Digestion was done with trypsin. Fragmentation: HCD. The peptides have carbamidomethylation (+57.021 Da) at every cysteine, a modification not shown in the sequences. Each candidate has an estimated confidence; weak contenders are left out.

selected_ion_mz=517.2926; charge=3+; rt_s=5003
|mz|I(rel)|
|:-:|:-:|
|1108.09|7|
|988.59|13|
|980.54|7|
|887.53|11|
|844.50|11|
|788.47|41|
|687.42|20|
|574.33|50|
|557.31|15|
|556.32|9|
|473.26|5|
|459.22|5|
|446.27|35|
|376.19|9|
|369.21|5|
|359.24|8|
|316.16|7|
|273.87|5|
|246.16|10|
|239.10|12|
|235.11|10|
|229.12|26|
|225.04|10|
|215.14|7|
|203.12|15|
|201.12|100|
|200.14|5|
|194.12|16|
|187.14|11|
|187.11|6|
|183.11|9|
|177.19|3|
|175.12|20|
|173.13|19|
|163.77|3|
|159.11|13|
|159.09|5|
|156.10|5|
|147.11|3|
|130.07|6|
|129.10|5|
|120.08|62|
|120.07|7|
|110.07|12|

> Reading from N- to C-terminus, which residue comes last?
Residue: arginine (R).

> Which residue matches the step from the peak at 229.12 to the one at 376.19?
Here the gap is 147.07, a match for phenylalanine (F) with its residue mass of 147.07.

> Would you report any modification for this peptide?
The answer is no.

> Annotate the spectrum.
175.12 = y(1) +R | 246.16 = y(2) +A | 359.24 = y(3) +L | 446.27 = y(4) +S | 574.33 = y(5) +Q | 687.42 = y(6) +L | 788.47 = y(7) +T | 887.53 = y(8) +V | 229.12 = b(2) +DL | 376.19 = b(3) +F | 556.32 = y(5)-H2O | 557.31 = y(5)-NH3 | 201.12 = a(2) | 159.11 = SV-CO internal | 187.11 = SV internal | 187.14 = TL-CO internal | 215.14 = TL internal | 235.11 = FS internal | 120.08 = imm F

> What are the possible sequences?
DLFSVTVTLQSLAR
Posterior probability: 0.99

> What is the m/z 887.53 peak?
That's y(8) at m/z 887.53, in other words the last 8 residues (VTLQSLAR), charge 1+.